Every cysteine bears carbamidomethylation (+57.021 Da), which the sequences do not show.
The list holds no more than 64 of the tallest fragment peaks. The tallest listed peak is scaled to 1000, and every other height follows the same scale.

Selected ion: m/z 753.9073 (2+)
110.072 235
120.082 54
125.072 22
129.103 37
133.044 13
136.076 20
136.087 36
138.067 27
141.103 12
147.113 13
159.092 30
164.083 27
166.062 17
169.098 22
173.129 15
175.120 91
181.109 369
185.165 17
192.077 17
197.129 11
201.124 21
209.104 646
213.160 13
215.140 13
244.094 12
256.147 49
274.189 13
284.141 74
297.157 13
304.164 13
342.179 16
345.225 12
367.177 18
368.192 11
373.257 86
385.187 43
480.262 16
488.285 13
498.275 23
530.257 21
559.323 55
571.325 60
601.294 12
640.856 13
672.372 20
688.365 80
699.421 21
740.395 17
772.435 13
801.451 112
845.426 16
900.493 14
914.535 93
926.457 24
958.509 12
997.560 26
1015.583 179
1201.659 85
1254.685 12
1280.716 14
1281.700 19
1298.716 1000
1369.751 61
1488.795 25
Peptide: HAPWTLIEADVVR
Certainty: confident
Close rivals: none found
Molecular formula: C69H107N19O19
Mass error: +0.7 ppm
Intensity explained: 83%
Bonds covered: 12 of 12
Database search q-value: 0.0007
Assigned peaks: {"imm(H)": 110.072, "int. AP-CO": 141.103, "imm(W)": 159.092, "int. AP": 169.098, "y1+": 175.120, "a2+": 181.109, "int. TL-H2O": 197.129, "b2+": 209.104, "int. TL": 215.140, "int. PW-CO": 256.147, "y2+": 274.189, "int. PW": 284.141, "int. PWT-H2O": 367.177, "y3+": 373.257, "int. PWT": 385.187, "y4+": 488.285, "int. PWTL": 498.275, "y5+": 559.323, "y11-H2O++": 640.856, "y6+": 688.365, "int. PWTLIE": 740.395, "y7+": 801.451, "y8+": 914.535, "y9+": 1015.583, "y10+": 1201.659, "y11-H2O+": 1280.716, "y11-NH3+": 1281.700, "y11+": 1298.716, "y12+": 1369.751}

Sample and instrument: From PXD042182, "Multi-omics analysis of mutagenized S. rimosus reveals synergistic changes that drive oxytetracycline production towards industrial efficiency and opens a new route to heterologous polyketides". The sample analysed here came from Streptomyces rimosus subsp. rimosus. Protease: trypsin. MS used: Q Exactive HF. Fragments with a clear isotope pattern were recalculated as singly charged ions.